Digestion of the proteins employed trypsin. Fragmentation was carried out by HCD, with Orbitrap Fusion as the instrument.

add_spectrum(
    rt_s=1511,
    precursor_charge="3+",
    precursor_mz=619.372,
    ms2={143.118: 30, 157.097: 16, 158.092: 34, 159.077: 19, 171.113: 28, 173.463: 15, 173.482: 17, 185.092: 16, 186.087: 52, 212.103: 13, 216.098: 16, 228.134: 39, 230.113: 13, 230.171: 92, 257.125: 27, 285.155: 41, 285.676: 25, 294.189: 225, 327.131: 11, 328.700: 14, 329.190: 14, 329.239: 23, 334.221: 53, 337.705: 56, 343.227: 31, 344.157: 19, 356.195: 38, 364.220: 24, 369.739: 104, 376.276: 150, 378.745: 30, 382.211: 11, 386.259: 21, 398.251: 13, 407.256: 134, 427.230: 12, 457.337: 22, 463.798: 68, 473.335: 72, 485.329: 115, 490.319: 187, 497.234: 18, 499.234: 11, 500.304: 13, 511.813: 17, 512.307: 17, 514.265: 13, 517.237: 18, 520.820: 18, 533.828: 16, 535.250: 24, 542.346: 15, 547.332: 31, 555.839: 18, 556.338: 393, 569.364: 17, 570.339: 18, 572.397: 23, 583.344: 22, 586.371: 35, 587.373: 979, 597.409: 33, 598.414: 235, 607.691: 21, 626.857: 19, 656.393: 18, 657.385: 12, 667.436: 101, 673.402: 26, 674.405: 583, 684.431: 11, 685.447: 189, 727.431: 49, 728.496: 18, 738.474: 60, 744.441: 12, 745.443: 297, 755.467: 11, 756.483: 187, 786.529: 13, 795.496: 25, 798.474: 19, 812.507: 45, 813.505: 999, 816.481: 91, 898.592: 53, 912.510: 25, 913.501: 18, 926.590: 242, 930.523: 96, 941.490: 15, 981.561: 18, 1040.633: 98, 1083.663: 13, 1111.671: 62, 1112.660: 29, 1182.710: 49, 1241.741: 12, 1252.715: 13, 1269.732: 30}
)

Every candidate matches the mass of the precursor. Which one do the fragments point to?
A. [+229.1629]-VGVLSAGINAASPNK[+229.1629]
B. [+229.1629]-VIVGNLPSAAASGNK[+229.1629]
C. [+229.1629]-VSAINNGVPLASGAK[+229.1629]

Answer A: [+229.1629]-VGVLSAGINAASPNK[+229.1629]. In terms of matched b and y ions, the counts are 21 for A, 5 for B and 2 for C.

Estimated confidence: almost certain, 99%
Labelled peaks: y1 376.28, y2 490.32, y3 587.37, y3²⁺ 294.19, y4 674.41, y4²⁺ 337.71, y5 745.44, y6 816.48, y7 930.52, b1 329.24, b2 386.26, b3 485.33, b4 598.41, b5 685.45, b6 756.48, b7 813.51, b8 926.59, b9 1040.63, b10 1111.67, b11 1182.71, b12 1269.73, y3-H2O 569.36, y3-NH3²⁺ 285.68, y4-H2O 656.39, y4-H2O²⁺ 328.70, y4-NH3²⁺ 329.19, y5-H2O 727.43, y5-H2O²⁺ 364.22, y6-H2O 798.47, y7-H2O 912.51, y7-NH3 913.50, b5-H2O 667.44, b6-H2O 738.47, b7-H2O 795.50, b12-NH3 1252.72, a3 457.34, a8 898.59, a12 1241.74, internal GI-CO 143.12, internal GV 157.10, internal NA-CO 158.09, internal SA 159.08, internal GI 171.11, internal SP 185.09, internal NA 186.09, internal PN 212.10, internal SAG 216.10, internal IN 228.13, internal AAS 230.11, internal NAA 257.13, internal GIN 285.16, internal NAAS 344.16, internal AGIN 356.20, intact tag 230.17